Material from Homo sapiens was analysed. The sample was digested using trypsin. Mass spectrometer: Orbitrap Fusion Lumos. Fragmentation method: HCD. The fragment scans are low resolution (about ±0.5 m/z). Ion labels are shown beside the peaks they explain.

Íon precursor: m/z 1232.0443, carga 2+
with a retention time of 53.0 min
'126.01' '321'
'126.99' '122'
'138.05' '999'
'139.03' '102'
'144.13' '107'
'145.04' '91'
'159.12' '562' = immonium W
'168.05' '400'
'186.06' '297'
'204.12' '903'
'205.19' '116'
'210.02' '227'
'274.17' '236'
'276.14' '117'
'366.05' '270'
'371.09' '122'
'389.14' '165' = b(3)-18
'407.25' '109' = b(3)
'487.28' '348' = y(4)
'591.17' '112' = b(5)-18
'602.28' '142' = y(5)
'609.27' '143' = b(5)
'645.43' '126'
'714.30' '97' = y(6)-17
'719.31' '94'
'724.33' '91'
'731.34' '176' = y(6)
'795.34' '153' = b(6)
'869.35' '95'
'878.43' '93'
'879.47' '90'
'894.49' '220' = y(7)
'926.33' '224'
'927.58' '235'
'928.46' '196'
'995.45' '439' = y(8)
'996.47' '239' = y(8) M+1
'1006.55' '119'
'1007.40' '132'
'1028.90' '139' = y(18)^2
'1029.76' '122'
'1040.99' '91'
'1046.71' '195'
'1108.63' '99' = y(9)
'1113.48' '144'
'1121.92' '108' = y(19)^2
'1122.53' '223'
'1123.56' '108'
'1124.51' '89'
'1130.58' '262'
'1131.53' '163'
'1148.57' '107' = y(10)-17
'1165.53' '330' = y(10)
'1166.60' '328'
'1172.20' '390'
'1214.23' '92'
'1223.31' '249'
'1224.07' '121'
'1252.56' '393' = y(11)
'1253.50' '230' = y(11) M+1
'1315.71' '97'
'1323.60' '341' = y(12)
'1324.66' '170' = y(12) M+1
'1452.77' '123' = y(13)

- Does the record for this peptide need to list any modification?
  No, none to report.

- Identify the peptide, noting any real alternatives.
  GYWSDWSEEASGITYEDRPSK
Reliability: 0.99

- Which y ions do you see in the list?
  y4, y5, y6, y7, y8, y9, y10, y11, y12, y13, y18 and y19.

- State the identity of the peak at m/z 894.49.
  You are looking at y(7) at m/z 894.49, which corresponds to the last 7 residues (YEDRPSK), charge 1+.

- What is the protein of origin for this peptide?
  Interleukin-6 receptor subunit beta (IL6ST, P40189), residues 308 to 328.